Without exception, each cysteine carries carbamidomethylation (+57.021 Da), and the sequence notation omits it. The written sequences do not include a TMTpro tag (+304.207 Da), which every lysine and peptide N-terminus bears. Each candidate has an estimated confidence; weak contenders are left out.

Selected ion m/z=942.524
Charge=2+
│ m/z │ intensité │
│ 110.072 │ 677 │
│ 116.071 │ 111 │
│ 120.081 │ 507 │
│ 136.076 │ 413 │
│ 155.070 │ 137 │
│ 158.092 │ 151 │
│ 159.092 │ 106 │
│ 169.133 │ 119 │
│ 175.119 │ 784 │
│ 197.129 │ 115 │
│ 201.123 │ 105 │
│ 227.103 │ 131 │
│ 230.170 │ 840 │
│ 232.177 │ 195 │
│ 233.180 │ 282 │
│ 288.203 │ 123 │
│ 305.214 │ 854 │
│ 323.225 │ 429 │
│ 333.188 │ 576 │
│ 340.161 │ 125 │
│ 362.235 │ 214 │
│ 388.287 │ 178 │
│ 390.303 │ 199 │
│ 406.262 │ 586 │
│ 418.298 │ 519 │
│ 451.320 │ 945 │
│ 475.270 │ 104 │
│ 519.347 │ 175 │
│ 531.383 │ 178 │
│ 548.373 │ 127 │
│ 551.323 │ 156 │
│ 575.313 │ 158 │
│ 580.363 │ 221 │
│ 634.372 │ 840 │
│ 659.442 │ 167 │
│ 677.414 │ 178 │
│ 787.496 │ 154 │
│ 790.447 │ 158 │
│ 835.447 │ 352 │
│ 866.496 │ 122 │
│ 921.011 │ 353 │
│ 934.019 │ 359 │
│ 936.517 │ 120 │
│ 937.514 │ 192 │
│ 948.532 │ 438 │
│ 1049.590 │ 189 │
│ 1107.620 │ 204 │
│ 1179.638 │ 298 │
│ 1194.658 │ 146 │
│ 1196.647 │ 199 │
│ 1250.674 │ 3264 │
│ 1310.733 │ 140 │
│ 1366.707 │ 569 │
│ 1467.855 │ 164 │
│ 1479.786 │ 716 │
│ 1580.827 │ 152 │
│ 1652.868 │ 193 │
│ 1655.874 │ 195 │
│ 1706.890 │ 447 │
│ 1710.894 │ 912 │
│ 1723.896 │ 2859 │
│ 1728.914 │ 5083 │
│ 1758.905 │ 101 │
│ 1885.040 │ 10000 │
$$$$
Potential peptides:
1. TLDGSGIFTLIESAR: 0.99
Calculated mass: 1883.0325 Da
Explained intensity: 23%
Bond coverage: 9 of 14
Protein: Band 4.1-like protein 3 isoform X1 (EPB41L3, A0A9F5MRV5)
Position in protein: 912-926
Taxon: Python bivittatus
Measured neutral mass: 1883.033 Da
Order taken from the database: G4-G6, F8-T9, I11-E12, S13-A14
Labelled peaks:
y1: 175.119
y3: 333.188
y5: 575.313
y8: 936.517
y9: 1049.590
y12: 1250.674
b1: 406.262
b2: 519.347
b3: 634.372
b6: 835.447
b7: 948.532
b9: 1196.647
y1-NH3: 158.092
imm(F): 120.081
cleaved tag: 305.214

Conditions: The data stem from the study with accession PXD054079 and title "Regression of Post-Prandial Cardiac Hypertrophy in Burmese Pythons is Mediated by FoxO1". Species sampled: Python bivittatus. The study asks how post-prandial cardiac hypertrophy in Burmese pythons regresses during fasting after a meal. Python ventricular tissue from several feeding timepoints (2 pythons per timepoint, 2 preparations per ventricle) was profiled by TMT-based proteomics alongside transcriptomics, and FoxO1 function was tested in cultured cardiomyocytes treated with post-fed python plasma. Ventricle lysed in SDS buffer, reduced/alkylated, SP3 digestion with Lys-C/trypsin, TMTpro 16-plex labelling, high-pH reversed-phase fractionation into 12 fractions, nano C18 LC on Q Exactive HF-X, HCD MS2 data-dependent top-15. Sample details: material: heart ventricle tissue; mixed: pooled feeding timepoints (TMT multiplex). Proteins were cut into peptides with trypsin. Mass spectrometer used: Q Exactive HF-X. Fragments with a clear isotope pattern were recalculated as singly charged ions.